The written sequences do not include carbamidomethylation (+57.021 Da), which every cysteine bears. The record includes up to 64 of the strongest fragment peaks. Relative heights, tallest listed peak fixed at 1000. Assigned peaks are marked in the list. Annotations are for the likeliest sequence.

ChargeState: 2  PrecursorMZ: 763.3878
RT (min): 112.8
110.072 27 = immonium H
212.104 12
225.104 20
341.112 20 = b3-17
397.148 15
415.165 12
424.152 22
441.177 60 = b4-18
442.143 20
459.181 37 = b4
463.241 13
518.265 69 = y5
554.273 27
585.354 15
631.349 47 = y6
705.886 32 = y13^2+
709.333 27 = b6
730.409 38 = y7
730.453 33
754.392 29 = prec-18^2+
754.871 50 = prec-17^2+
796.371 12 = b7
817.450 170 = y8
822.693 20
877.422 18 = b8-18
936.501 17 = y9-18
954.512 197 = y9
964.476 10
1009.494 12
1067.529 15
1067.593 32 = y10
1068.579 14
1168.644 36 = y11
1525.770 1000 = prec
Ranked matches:
#1 DNQTIHSVLGTANR	99%
Matched intensity: 88%
Bond coverage: 8 of 13
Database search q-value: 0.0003
Precursor neutral mass: 1524.761 Da
Stretches of unproven order: N2-Q3, G10-R14

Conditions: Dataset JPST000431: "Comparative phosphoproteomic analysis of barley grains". Protease for the digest: trypsin. Source instrument: TripleTOF 5600.